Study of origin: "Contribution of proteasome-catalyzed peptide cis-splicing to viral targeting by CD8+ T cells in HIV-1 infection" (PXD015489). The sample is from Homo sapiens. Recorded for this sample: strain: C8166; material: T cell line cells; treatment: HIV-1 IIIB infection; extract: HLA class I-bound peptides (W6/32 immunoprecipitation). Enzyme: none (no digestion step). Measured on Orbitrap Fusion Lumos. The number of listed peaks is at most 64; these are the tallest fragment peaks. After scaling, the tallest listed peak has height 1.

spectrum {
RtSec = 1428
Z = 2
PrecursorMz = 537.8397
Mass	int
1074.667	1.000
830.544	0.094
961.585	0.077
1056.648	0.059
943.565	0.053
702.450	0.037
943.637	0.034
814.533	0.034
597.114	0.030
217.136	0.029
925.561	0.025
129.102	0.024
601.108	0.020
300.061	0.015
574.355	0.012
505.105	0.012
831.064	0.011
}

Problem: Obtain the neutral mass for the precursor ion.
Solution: First m/z − 1.00728, then × 2: 1073.665 Da.

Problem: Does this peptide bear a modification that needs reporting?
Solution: No, there is none to report.

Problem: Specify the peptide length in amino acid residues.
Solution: Number of residues: 9.

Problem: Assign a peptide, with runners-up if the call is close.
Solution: MLKKKGKEI
ID confidence: 0.99

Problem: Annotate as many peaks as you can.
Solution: 217.136 -> a2+, 574.355 -> y5+, 702.450 -> y6+, 814.533 -> b7+, 830.544 -> y7+, 925.561 -> b8-H2O+, 943.565 -> b8+, 1074.667 -> parent+

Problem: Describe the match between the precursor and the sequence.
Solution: Calc. m/z 537.8388, error +1.6 ppm.

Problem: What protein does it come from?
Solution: Tripartite motif-containing protein 49C (TRIM49C, P0CI26), residues 200 to 208 (other genes whose proteins hold it: 1).

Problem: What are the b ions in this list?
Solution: b7 and b8.